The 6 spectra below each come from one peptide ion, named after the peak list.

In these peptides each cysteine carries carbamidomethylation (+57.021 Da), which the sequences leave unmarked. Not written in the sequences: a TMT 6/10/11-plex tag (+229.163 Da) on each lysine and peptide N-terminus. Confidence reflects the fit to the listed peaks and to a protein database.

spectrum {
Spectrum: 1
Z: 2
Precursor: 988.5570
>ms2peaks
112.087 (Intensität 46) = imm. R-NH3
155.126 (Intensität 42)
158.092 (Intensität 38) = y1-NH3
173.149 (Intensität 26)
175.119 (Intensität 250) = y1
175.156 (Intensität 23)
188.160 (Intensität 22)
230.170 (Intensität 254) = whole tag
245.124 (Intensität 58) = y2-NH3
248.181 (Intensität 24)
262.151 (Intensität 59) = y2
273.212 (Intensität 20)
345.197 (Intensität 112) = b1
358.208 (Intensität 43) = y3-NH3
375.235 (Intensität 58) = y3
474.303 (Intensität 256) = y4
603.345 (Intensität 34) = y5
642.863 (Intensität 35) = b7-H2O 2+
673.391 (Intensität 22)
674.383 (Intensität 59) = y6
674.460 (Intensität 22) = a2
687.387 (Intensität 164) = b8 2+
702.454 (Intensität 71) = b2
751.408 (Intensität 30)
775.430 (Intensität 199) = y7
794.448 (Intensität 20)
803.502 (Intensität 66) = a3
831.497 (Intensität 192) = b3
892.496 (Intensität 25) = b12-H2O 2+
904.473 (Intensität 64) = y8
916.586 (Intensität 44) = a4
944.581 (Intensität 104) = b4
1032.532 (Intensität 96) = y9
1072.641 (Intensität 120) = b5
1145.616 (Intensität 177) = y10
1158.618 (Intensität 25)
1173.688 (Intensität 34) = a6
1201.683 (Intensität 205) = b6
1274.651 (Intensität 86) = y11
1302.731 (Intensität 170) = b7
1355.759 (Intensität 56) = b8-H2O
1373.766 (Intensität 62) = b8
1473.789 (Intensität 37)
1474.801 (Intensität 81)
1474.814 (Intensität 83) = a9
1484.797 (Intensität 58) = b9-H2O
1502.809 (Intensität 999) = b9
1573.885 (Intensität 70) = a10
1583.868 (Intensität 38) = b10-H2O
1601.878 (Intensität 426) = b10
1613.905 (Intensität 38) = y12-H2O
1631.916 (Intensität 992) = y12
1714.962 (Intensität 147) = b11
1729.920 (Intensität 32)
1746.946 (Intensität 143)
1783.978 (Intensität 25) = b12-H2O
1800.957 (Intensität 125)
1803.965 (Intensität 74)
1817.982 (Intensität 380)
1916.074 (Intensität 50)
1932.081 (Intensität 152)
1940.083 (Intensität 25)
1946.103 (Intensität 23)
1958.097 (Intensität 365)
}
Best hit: DKEIQETAEVLSR (prob. 99%)
Modified residues: only the fixed ones
Formula: C79[13C]8H148N20[15N]2O29
Monoisotopic mass: 1975.0992 Da
Share of listed intensity explained: 78%
Precursor neutral mass: 1975.099 Da
Order not shown by the fragments: none

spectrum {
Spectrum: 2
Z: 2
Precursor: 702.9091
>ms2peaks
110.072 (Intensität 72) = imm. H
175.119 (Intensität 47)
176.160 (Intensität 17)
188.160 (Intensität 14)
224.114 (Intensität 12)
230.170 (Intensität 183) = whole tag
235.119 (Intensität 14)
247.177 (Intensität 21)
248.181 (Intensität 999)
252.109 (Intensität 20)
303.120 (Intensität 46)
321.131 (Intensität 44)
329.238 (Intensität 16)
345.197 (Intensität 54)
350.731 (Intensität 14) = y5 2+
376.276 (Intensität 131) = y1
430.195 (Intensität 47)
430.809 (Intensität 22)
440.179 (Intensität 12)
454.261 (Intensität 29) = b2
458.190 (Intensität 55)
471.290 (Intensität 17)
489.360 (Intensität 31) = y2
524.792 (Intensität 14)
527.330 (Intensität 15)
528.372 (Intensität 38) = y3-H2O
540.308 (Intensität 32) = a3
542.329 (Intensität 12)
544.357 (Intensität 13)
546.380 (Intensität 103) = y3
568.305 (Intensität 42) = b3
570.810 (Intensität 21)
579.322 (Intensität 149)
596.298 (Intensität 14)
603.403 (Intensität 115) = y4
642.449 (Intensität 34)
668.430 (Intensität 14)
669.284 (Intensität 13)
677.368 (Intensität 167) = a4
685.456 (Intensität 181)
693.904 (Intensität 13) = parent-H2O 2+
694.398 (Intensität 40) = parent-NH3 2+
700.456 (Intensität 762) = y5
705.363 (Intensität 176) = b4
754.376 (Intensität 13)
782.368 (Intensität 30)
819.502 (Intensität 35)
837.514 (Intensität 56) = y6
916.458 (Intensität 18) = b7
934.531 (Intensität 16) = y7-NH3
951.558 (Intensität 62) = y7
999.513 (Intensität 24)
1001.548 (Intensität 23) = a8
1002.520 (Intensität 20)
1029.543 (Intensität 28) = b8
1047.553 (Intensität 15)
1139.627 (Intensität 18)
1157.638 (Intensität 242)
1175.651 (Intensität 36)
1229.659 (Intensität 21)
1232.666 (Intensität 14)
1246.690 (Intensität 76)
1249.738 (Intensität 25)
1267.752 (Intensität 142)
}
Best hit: HSNHPGGIK (prob. 98%)
Modified residues: only the fixed ones
Formula: C56[13C]8H103N17[15N]2O16
Monoisotopic mass: 1403.8039 Da
Share of listed intensity explained: 45%
Precursor neutral mass: 1403.804 Da
Order not shown by the fragments: H1-S2

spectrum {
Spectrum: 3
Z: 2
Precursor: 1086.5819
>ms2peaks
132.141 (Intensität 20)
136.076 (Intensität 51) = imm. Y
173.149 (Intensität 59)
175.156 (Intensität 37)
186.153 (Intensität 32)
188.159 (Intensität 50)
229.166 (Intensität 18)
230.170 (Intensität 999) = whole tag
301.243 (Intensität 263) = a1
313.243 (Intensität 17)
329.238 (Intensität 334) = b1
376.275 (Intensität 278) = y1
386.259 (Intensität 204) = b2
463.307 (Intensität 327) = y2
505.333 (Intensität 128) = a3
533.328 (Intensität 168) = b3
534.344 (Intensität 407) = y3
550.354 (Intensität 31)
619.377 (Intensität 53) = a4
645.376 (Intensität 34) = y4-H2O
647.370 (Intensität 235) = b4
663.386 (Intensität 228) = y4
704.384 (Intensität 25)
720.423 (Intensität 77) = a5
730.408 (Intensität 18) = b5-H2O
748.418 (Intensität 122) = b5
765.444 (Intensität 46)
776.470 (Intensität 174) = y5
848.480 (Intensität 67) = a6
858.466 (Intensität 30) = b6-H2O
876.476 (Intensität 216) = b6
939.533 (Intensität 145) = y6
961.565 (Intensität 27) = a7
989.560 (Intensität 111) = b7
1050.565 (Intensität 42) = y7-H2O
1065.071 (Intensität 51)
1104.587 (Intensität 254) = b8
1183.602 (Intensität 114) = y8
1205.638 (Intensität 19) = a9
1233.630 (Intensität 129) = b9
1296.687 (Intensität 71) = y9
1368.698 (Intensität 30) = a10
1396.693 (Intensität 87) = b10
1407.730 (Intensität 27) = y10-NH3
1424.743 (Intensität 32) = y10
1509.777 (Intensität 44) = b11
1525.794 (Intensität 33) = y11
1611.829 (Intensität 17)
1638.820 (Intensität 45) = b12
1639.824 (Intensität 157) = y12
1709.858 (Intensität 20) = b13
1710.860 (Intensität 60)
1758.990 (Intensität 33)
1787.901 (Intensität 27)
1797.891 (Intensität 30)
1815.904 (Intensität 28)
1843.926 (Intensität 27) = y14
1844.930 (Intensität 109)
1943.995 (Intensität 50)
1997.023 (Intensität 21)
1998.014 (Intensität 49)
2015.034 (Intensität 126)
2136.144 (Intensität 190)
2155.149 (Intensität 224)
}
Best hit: VGFNTQLDEYLEASK (prob. 99%)
Modified residues: only the fixed ones
Formula: C92[13C]8H156N20[15N]2O31
Monoisotopic mass: 2171.1516 Da
Share of listed intensity explained: 81%
Precursor neutral mass: 2171.149 Da
Order not shown by the fragments: none

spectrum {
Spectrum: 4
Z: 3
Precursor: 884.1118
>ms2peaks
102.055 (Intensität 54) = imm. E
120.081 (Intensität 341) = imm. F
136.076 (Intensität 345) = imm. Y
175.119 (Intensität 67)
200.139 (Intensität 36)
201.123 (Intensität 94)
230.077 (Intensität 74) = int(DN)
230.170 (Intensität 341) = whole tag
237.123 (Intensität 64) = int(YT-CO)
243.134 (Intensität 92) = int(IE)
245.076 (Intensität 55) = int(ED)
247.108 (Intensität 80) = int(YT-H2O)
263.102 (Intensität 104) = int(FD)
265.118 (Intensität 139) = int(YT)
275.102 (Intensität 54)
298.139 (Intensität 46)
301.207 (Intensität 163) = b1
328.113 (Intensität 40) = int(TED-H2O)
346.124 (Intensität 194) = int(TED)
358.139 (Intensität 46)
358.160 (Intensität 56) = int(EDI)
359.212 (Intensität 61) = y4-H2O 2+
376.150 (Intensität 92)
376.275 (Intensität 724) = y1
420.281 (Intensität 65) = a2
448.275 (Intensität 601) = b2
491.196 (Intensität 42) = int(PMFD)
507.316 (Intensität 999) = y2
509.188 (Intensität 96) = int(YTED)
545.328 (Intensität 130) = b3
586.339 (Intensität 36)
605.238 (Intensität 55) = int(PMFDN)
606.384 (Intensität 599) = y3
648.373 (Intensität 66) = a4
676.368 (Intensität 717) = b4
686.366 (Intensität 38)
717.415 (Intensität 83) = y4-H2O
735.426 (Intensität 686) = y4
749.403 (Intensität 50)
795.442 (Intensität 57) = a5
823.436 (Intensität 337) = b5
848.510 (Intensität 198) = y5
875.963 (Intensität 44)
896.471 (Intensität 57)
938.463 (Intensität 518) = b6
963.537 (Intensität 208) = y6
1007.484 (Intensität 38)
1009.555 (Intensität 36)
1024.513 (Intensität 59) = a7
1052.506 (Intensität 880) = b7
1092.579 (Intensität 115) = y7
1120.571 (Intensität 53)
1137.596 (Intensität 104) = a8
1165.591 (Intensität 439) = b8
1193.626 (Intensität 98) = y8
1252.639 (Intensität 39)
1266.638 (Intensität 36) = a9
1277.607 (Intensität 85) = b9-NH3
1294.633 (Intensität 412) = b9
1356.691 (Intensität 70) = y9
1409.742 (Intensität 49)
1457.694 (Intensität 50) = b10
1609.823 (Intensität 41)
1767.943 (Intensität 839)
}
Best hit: AFPMFDNIEYTEDIEVMK (prob. 99%)
Modified residues: only the fixed ones
Formula: C115[13C]8H186N22[15N]2O36S2
Monoisotopic mass: 2649.3112 Da
Share of listed intensity explained: 86%
Precursor neutral mass: 2649.314 Da
Order not shown by the fragments: none

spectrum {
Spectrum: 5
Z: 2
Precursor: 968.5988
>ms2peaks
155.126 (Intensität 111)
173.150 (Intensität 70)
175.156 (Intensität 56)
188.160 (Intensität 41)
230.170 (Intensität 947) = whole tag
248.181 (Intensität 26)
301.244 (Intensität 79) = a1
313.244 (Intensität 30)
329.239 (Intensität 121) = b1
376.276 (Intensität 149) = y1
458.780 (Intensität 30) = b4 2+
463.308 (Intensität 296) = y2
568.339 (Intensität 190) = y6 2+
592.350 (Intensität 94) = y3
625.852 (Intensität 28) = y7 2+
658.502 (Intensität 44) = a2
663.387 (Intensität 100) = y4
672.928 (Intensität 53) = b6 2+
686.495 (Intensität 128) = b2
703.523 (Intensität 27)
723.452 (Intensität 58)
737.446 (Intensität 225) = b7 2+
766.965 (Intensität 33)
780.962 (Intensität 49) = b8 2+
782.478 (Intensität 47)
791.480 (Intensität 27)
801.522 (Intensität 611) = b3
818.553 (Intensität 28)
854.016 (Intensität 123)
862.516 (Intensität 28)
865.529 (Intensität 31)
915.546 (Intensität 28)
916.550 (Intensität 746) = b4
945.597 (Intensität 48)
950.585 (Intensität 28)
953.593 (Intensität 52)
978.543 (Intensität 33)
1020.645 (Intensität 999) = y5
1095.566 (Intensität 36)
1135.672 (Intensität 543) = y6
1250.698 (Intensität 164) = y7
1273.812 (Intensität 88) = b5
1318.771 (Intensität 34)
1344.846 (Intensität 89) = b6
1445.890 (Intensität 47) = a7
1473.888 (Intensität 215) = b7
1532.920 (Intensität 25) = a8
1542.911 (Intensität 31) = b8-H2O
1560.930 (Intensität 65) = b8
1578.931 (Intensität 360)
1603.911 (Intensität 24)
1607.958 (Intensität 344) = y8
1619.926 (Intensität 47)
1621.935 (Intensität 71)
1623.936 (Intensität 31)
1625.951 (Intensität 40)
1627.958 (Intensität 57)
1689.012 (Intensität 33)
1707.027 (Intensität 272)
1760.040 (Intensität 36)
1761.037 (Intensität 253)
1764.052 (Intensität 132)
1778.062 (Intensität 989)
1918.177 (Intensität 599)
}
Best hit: VKDDKAESK (prob. 99%)
Modified residues: only the fixed ones
Formula: C74[13C]16H154N16[15N]4O25
Monoisotopic mass: 1935.1812 Da
Share of listed intensity explained: 62%
Precursor neutral mass: 1935.183 Da
Order not shown by the fragments: none

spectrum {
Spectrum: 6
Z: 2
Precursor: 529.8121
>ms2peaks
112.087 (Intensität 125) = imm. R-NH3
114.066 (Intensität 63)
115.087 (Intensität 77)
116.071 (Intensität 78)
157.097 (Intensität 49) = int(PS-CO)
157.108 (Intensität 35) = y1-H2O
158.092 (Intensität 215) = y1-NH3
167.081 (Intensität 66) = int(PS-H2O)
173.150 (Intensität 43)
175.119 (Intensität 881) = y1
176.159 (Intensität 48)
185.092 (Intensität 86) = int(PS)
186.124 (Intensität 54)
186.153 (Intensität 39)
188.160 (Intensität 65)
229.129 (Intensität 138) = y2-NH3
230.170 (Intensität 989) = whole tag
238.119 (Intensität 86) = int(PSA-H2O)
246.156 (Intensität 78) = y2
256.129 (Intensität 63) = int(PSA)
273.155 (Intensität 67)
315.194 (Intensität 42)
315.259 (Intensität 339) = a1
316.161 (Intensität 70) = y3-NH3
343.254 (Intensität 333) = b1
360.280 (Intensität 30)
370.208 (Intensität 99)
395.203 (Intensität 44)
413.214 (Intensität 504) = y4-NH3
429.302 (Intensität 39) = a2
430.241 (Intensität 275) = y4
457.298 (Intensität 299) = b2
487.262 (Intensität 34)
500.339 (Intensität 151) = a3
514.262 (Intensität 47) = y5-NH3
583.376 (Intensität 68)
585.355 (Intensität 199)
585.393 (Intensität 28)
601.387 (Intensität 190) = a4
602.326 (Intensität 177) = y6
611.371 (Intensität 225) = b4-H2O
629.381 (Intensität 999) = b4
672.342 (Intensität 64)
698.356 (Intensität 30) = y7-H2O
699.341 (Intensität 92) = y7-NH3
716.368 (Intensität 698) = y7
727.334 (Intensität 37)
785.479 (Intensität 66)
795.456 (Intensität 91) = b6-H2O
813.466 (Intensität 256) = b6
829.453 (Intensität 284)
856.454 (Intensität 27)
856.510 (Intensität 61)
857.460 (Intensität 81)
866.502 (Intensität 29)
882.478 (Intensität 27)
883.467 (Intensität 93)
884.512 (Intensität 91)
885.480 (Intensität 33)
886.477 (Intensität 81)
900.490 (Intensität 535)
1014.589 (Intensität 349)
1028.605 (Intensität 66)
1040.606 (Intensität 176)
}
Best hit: INATPSAR (prob. 99%)
Modified residues: only the fixed ones
Formula: C42[13C]4H80N13[15N]O14
Monoisotopic mass: 1057.6083 Da
Share of listed intensity explained: 71%
Precursor neutral mass: 1057.610 Da
Order not shown by the fragments: A3-T4, P5-S6

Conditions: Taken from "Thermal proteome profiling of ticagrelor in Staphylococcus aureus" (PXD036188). Derived from Staphylococcus aureus. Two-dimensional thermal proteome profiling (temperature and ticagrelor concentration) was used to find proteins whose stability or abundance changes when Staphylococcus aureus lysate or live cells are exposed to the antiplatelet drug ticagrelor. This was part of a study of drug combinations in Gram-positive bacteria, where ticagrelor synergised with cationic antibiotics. Digest: trypsin. What were the spectra measured on? Q Exactive.